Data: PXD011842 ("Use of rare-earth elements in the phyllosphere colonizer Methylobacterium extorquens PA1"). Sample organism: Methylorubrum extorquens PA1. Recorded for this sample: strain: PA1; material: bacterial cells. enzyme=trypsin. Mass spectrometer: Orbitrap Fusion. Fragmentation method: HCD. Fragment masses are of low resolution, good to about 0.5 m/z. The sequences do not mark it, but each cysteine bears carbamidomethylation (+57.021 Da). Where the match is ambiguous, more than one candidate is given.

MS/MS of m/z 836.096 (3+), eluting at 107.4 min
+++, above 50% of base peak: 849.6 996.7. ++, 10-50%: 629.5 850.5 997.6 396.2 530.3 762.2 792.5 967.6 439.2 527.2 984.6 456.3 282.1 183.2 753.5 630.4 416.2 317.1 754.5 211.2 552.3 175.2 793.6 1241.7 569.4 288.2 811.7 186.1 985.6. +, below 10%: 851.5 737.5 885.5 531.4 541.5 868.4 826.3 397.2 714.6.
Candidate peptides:
1) GNANVINAMVPLANMFGYVNQLR (almost certain, 99%)
Mods: none
Calculated mass: 2505.2621 Da
Share of listed intensity explained: 75%
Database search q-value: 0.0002
Source protein: Elongation factor G (fusA, A9W4P8)
Neutral mass: 2505.266 Da
Order taken from the database: G1-V5, N7-M9, L12-A13, N14-M15
Fragment assignments: {"175.2": "y1", "288.2": "y2", "416.2": "y3", "530.3": "y4", "629.5": "y5", "792.5": "y6", "849.6": "y7", "996.7": "y8", "1241.7": "y10", "762.2": "y13++", "811.7": "y14++", "456.3": "b5", "569.4": "b6", "885.5": "b9", "984.6": "b10", "541.5": "b11++", "439.2": "b5-NH3", "552.3": "b6-NH3", "737.5": "b8-NH3", "967.6": "b10-NH3", "531.4": "y4 M+1", "630.4": "y5 M+1", "793.6": "y6 M+1", "850.5": "y7 M+1", "985.6": "b10 M+1", "997.6": "y8 M+1"}